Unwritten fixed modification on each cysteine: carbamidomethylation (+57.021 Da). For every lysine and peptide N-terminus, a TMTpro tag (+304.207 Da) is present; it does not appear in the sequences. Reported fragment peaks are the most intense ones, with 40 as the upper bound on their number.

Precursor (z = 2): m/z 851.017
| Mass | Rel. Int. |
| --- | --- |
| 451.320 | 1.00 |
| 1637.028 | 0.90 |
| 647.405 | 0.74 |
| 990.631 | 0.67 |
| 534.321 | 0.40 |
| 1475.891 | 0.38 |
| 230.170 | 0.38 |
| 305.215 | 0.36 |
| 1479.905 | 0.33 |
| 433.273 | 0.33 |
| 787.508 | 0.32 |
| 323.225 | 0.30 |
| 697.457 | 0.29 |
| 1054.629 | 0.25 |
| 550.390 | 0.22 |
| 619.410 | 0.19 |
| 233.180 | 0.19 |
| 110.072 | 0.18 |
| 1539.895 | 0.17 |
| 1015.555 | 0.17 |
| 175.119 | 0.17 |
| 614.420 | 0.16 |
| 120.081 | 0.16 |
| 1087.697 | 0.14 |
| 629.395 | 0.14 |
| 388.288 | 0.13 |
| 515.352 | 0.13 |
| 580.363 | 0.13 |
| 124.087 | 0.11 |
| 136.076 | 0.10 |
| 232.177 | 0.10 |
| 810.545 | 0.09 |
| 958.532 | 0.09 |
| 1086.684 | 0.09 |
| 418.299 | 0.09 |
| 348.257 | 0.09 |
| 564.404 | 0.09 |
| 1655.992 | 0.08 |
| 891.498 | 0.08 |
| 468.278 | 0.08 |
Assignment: QTLPM[Oxidation]IFVK
Certainty: 99%
PTMs: oxidation on M5
Elemental formula: C67[13C]14H135N13[15N]4O19S
Calculated mass: 1700.0192 Da
Protein's organism: Python bivittatus
Measured neutral mass: 1700.019 Da
Order taken from the database: P4-M5
Fragment ions:
120.081 immonium F
305.215 whole tag
433.273 b1
451.320 y1
534.321 b2
550.390 y2
619.410 a3
629.395 b3-18
647.405 b3
697.457 y3
810.545 y4
891.498 b5
990.631 y6-64
1054.629 y6

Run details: The sample analysed here came from Python bivittatus. Conditions of this sample: material: heart ventricle tissue; mixed: pooled feeding timepoints (TMT multiplex). For digestion, trypsin was used. Mass spectrometer: Q Exactive HF-X. The software merged each recognised isotope cluster into one peak at charge 1.